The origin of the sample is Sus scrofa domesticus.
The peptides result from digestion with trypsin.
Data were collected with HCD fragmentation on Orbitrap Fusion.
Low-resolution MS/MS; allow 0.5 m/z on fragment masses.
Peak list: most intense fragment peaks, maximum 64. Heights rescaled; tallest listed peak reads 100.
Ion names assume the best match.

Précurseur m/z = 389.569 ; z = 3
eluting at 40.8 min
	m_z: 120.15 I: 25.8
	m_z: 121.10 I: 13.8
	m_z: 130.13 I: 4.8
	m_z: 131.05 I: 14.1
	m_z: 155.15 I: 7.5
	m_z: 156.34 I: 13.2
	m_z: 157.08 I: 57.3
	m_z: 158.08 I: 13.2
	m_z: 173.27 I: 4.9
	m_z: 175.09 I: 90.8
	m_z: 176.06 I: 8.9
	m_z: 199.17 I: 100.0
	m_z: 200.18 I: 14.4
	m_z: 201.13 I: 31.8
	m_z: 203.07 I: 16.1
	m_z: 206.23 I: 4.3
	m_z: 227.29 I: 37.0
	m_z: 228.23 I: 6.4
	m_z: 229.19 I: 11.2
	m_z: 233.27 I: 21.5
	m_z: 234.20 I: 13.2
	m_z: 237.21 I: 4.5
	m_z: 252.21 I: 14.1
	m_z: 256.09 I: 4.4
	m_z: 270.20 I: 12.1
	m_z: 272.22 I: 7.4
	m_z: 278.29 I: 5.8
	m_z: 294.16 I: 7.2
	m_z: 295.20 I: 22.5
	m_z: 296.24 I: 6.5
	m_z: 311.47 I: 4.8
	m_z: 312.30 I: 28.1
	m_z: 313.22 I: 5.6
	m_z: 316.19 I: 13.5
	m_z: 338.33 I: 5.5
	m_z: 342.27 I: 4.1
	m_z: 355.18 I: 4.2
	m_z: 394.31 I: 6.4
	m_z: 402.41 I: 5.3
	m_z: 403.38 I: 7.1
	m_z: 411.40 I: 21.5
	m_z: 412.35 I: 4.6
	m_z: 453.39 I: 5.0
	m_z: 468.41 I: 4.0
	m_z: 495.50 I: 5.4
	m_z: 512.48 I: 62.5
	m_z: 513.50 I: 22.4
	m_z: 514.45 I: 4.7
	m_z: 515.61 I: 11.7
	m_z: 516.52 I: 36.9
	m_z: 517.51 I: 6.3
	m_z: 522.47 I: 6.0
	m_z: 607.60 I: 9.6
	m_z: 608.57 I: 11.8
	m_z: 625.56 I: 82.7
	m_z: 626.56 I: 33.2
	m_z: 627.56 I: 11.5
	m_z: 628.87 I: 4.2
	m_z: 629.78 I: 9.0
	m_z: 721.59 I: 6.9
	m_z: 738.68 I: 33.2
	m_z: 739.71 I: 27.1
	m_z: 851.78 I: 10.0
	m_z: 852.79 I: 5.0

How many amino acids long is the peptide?
It has 10 residues.

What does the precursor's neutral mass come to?
Computed: 1165.685 Da. Method: (m/z − 1.00728) × 3.

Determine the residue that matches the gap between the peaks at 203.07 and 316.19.
With a residue mass of 113.08, leucine or isoleucine (L/I) matches the gap of 113.12.

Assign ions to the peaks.
312.30 -> y2 +HR, 411.40 -> y3 +V, 512.48 -> y4 +T, 625.56 -> y5 +L, 738.68 -> y6 +I, 851.78 -> y7 +I, 203.07 -> b2 +SD, 316.19 -> b3 +I, 295.20 -> y2-NH3, 394.31 -> y3-NH3, 157.08 -> y1-H2O or y2 2+, 175.09 -> y1 or a2, 412.35 -> y3 13C, 513.50 -> y4 13C, 626.56 -> y5 13C, 852.79 -> y7 13C

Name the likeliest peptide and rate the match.
SDIIILTVHR
Estimated probability: 99%

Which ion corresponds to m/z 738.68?
m/z 738.68 = y6; the last 6 residues (ILTVHR), charge 1+.

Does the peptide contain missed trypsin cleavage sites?
Missed sites: 0.

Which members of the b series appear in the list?
b2 and b3.

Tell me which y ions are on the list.
y2, y3, y4, y5, y6 and y7.